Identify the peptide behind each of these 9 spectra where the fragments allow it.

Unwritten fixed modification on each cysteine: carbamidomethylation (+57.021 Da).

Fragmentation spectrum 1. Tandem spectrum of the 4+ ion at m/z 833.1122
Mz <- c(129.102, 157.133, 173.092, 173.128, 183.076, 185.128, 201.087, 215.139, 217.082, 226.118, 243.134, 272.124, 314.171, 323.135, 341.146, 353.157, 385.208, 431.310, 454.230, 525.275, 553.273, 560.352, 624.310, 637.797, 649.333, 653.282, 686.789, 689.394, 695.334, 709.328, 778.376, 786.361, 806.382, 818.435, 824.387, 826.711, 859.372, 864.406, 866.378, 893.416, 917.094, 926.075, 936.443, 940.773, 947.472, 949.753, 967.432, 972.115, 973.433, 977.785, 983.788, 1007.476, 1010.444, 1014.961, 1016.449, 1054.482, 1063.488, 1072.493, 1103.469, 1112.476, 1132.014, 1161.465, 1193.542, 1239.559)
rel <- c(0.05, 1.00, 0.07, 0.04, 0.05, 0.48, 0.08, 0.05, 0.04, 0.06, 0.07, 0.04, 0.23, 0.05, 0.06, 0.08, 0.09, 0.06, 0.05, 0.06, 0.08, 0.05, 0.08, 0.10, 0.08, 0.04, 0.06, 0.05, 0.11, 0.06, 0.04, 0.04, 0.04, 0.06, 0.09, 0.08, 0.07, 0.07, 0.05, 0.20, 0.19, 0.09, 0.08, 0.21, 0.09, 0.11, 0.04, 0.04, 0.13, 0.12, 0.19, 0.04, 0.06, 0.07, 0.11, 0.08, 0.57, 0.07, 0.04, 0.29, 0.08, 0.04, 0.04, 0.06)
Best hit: none found

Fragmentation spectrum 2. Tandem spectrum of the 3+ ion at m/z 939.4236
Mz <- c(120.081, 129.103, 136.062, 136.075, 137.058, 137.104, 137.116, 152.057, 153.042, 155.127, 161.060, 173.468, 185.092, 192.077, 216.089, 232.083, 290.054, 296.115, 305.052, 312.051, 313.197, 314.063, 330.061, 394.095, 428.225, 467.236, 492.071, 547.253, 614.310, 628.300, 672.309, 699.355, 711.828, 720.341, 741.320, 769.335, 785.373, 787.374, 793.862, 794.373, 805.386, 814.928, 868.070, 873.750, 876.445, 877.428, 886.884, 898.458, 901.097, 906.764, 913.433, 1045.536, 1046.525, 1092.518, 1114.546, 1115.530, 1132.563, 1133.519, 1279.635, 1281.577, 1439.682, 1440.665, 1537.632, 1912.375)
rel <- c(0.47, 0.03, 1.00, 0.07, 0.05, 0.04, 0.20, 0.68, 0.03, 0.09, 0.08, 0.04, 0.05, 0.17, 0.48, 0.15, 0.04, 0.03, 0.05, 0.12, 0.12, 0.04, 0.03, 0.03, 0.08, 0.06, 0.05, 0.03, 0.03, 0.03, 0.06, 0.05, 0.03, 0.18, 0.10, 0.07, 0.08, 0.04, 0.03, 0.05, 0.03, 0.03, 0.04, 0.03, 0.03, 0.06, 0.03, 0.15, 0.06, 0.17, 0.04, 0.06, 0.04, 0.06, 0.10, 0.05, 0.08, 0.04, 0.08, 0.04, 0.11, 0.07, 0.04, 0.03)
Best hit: K(+8.01)SQDFGNLFSFPSYSQK(+8.01)S(+79.97)EDDSAK(+8.01)
How sure: probable
Other possibilities: none found
Annotation: 155.127 y1, 313.197 y3, 428.225 y4, 672.309 y6, 1537.632 y13, 769.335 y13++, 467.236 b4, 614.310 b5, 785.373 b7, 898.458 b8, 1045.536 b9, 1132.563 b10, 1279.635 b11, 137.116 y1-H2O, 741.320 y7-H3PO4, 877.428 y8-H3PO4, 1092.518 y10-H3PO4, 628.300 y11-H3PO4++, 1439.682 y13-H3PO4, 720.341 y13-H3PO4++, 793.862 y14-H3PO4++, 1114.546 b10-H2O, 1115.530 b10-NH3, 805.386 b14-NH3++, 906.764 parent-H3PO4+++, 699.355 int(PSYSQK(+8.01)), 120.081 imm. F, 136.075 imm. Y, 794.373 y14-H3PO4++ isotope, 1046.525 b9 isotope, 1440.665 y13-H3PO4 isotope

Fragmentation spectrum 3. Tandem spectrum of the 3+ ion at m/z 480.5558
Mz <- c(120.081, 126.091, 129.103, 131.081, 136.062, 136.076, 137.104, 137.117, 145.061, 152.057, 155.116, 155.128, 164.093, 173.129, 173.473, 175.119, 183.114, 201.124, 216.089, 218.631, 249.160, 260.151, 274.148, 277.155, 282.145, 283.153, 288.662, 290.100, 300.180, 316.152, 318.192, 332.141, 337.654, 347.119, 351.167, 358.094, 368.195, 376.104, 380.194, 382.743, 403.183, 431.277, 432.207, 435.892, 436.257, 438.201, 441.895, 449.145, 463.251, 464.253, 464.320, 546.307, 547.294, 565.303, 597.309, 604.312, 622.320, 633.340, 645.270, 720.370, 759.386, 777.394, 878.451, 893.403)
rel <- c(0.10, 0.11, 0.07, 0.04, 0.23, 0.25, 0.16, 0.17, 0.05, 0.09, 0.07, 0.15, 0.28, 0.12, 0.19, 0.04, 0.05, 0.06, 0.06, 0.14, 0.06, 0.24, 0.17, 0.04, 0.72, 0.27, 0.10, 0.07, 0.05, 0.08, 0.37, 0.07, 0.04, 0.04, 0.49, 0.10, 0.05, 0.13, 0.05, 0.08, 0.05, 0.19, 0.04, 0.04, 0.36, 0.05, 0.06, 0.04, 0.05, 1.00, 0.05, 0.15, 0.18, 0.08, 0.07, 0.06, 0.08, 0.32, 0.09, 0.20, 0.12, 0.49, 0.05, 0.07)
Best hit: R(+10.01)DS(+79.97)LTGSSDLYK(+8.01)
How sure: confident
Other possibilities: none found
Annotation: 155.128 y1, 318.192 y2, 431.277 y3, 546.307 y4, 633.340 y5, 720.370 y6, 777.394 y7, 878.451 y8, 282.145 b2, 449.145 b3, 332.141 b5++, 137.117 y1-H2O, 300.180 y2-H2O, 759.386 y7-H2O, 380.194 y7-H2O++, 351.167 b3-H3PO4, 464.253 b4-H3PO4, 565.303 b5-H3PO4, 645.270 b5-H2O, 283.153 b5-H3PO4++, 622.320 b6-H3PO4, 145.061 int(GS), 249.160 int(LY-CO), 277.155 int(LY), 290.100 int(SSD), 316.152 int(SDL), 347.119 int(GSSD), 403.183 int(SSDL), 136.076 imm. Y

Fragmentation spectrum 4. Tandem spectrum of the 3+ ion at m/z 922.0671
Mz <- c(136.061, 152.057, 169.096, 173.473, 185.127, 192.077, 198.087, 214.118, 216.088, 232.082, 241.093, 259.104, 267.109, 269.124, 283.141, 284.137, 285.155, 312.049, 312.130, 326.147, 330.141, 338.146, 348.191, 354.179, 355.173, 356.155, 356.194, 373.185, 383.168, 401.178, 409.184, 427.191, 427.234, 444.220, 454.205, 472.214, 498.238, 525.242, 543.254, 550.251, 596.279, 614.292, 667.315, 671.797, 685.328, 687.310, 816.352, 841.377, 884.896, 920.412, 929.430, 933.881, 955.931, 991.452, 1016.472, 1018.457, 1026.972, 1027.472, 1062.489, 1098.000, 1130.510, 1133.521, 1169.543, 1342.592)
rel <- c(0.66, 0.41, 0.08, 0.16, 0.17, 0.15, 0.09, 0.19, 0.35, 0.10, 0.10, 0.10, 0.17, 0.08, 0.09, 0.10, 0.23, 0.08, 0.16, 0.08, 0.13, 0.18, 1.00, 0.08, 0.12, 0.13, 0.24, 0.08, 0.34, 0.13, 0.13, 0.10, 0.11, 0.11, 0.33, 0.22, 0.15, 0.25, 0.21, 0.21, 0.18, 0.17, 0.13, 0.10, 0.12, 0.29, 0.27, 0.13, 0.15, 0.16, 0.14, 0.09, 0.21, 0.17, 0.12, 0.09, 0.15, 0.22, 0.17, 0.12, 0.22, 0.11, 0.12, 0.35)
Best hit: GGGSAAAAAAAAASGGGVS(+79.97)PDNSIEHSDYR(+10.01)
How sure: probable
Other possibilities: none found
Annotation: 185.127 y1, 348.191 y2, 550.251 y4, 687.310 y5, 816.352 y6, 929.430 y7, 1016.472 y8, 1130.510 y9, 1342.592 y11, 671.797 y11++, 933.881 y17++, 259.104 b4, 330.141 b5, 401.178 b6, 472.214 b7, 543.254 b8, 614.292 b9, 685.328 b10, 841.377 y16-H3PO4++, 884.896 y17-H3PO4++, 920.412 y18-H3PO4++, 955.931 y19-H3PO4++, 991.452 y20-H3PO4++, 1026.972 y21-H3PO4++, 1062.489 y22-H3PO4++, 1098.000 y23-H3PO4++, 1133.521 y24-H3PO4++, 241.093 b4-H2O, 312.130 b5-H2O, 383.168 b6-H2O, 454.205 b7-H2O, 525.242 b8-H2O, 596.279 b9-H2O, 667.315 b10-H2O, 373.185 a6, 444.220 a7, 214.118 int(AAA), 267.109 int(EH), 285.155 int(AAAA), 1027.472 y21-H3PO4++ isotope

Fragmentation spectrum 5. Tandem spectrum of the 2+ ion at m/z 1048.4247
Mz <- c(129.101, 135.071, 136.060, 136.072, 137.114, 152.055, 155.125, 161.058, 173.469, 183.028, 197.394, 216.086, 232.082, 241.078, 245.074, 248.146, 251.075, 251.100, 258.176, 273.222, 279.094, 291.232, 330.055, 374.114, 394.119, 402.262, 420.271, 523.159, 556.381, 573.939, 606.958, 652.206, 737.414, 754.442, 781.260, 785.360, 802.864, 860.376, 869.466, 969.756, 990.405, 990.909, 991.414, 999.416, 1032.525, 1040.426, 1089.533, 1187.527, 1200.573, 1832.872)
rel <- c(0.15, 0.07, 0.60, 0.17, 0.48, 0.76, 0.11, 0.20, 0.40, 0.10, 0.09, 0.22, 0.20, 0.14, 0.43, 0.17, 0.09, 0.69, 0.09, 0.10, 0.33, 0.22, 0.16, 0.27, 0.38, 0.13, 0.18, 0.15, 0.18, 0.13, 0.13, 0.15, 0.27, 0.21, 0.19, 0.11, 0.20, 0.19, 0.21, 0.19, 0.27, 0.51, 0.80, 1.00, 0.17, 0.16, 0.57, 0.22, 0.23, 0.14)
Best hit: DYDEEEQGYDS(+79.97)EK(+8.01)EK(+8.01)K(+8.01)
How sure: confident
Other possibilities: none found
Annotation: 155.125 y1, 291.232 y2, 420.271 y3, 556.381 y4, 1187.527 y9, 990.909 y15++, 279.094 b2, 394.119 b3, 523.159 b4, 652.206 b5, 137.114 y1-H2O, 273.222 y2-H2O, 402.262 y3-H2O, 754.442 y6-H3PO4, 869.466 y7-H3PO4, 1032.525 y8-H3PO4, 1089.533 y9-H3PO4, 802.864 y13-H3PO4++, 860.376 y14-H3PO4++, 251.100 a2, 999.416 parent-H3PO4++, 245.074 int(DE), 374.114 int(DEE), 136.072 imm. Y, 991.414 y15++ isotope

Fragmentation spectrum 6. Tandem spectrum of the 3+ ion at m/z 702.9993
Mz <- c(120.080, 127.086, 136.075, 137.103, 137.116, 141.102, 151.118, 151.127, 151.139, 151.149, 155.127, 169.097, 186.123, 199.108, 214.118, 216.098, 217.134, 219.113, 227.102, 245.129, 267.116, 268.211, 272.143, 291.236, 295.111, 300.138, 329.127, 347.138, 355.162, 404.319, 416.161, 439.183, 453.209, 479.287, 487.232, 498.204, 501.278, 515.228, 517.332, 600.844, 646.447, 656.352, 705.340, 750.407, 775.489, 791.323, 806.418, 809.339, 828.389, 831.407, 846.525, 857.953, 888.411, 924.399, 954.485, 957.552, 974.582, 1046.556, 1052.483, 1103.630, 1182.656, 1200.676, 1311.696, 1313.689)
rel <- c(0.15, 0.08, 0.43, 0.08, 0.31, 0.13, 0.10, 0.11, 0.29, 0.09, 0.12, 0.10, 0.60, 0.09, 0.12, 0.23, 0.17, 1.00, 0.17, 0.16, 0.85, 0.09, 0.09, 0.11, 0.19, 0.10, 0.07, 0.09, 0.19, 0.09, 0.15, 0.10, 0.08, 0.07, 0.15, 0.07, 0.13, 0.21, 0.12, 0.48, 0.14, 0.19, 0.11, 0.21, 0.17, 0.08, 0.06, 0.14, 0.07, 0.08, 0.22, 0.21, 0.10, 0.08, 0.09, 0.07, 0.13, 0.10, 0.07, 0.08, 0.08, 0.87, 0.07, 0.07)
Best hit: YMSQMS(+79.97)VPEQAELEK(+8.01)LK(+8.01)
How sure: probable
Other possibilities: YMS(+79.97)QMSVPEQAELEK(+8.01)LK(+8.01), unlikely
The doubt is over which residue is modified.
Annotation, taking the likeliest candidate: 155.127 y1, 268.211 y2, 404.319 y3, 646.447 y5, 775.489 y6, 846.525 y7, 974.582 y8, 1103.630 y9, 1200.676 y10, 600.844 y10++, 295.111 b2, 137.116 y1-H2O, 957.552 y8-NH3, 479.287 y8-NH3++, 750.407 y13-H3PO4++, 857.953 y15-H3PO4++, 809.339 b7-H3PO4, 267.116 a2, 199.108 int(PE-CO), 216.098 int(SQ), 227.102 int(PE), 329.127 int(MSQ-H2O), 347.138 int(MSQ), 355.162 int(PEQ), 136.075 imm. Y

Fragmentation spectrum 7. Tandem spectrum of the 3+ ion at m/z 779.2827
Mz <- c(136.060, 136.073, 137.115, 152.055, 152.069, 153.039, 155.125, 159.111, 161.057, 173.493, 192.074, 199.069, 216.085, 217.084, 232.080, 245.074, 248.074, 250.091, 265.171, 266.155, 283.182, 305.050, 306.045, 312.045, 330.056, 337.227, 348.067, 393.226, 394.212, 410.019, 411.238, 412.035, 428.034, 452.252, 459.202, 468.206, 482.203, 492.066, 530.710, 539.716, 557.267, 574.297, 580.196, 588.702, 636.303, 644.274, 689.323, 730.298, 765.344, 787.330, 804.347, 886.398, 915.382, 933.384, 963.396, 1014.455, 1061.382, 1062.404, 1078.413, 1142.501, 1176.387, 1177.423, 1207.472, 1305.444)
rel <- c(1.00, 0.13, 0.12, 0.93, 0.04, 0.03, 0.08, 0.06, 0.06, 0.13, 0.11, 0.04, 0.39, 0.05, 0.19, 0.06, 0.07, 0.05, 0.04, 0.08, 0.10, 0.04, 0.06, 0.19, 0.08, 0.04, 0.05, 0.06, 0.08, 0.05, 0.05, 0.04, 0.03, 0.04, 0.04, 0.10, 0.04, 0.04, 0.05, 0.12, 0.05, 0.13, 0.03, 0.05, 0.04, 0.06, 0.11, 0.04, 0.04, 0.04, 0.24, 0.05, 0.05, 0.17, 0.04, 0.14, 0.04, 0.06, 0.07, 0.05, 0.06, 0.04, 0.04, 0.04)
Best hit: K(+8.01)SLDS(+79.97)DES(+79.97)EDEEDDYQQK(+8.01)
How sure: confident
Other possibilities: none found
Annotation: 155.125 y1, 283.182 y2, 411.238 y3, 574.297 y4, 689.323 y5, 804.347 y6, 933.384 y7, 337.227 b3, 452.252 b4, 137.115 y1-H2O, 265.171 y2-H2O, 266.155 y2-NH3, 393.226 y3-H2O, 394.212 y3-NH3, 557.267 y4-NH3, 787.330 y6-NH3, 915.382 y7-H2O, 636.303 b6-H3PO4, 765.344 b7-H3PO4, 1061.382 b9-H3PO4, 1176.387 b10-H3PO4, 588.702 b10-H3PO4++, 1305.444 b11-H3PO4, 136.073 imm. Y

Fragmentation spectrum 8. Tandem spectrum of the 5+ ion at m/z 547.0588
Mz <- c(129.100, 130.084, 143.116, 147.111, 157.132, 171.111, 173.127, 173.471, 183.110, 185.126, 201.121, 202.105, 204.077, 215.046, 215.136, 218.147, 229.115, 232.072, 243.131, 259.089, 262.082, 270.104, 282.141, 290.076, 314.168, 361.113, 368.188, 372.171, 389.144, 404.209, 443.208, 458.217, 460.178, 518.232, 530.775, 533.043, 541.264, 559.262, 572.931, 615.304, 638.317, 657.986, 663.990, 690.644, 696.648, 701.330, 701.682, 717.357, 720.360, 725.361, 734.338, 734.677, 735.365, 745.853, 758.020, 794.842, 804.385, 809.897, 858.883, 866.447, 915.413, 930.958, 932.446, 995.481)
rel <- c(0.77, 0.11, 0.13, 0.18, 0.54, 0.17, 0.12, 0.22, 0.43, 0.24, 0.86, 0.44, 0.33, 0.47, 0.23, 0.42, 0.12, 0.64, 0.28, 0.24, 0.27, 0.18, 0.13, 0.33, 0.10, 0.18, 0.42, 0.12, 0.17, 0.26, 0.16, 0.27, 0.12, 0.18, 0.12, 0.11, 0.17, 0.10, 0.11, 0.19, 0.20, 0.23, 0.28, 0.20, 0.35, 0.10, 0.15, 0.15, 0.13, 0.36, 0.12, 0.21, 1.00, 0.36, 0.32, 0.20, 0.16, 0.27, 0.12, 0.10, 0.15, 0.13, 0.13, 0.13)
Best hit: ACEVALEEIKAETEKQS(+79.97)PPHGEAK
How sure: confident
Other possibilities: none found
Annotation: 147.111 y1, 218.147 y2, 404.209 y4, 541.264 y5, 638.317 y6, 735.365 y7, 368.188 y7++, 794.842 y14++, 858.883 y15++, 572.931 y15+++, 696.648 y18+++, 734.338 y19+++, 758.020 y20+++, 232.072 b2, 361.113 b3, 460.178 b4, 129.100 y1-H2O, 130.084 y1-NH3, 201.121 y2-NH3, 717.357 y7-H2O, 804.385 y8-H3PO4, 932.446 y9-H3PO4, 530.775 y10-H3PO4++, 745.853 y14-H3PO4++, 809.897 y15-H3PO4++, 866.447 y16-H3PO4++, 930.958 y17-H3PO4++, 995.481 y18-H3PO4++, 204.077 a2, 143.116 int(VA-CO), 157.132 int(AL-CO), 171.111 int(VA), 185.126 int(AL), 215.136 int(LE-CO), 229.115 int(EV), 243.131 int(LE), 259.089 int(EE), 262.082 int(CE-CO), 290.076 int(CE), 314.168 int(ALE), 372.171 int(LEE), 389.144 int(CEV), 443.208 int(ALEE), 518.232 int(PPHGE), 734.677 y19+++ isotope

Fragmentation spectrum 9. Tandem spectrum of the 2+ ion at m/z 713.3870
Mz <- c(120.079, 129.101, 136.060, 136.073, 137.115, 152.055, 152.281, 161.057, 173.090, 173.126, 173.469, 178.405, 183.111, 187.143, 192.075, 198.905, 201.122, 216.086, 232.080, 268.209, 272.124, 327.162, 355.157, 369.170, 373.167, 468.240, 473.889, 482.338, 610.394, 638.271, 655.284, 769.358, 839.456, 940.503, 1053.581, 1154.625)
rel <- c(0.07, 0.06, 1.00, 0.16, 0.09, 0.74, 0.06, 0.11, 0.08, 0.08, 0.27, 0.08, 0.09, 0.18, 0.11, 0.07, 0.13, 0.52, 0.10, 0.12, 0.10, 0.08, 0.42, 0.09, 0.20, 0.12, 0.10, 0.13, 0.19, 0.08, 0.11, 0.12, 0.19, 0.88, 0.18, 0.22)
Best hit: GDVTITNDGATILK(+8.01)
How sure: confident
Other possibilities: none found
Annotation: 268.209 y2, 482.338 y4, 610.394 y6, 839.456 y8, 940.503 y9, 1053.581 y10, 1154.625 y11, 272.124 b3, 373.167 b4, 137.115 y1-H2O, 355.157 b4-H2O, 468.240 b5-H2O

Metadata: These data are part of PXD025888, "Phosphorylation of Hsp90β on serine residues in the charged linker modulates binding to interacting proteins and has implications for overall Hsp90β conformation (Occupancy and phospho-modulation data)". The sample analysed here came from Homo sapiens. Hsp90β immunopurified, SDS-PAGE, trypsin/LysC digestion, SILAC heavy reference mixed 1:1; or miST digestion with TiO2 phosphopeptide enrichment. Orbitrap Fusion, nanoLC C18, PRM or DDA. Acquisition instrument: Orbitrap Fusion.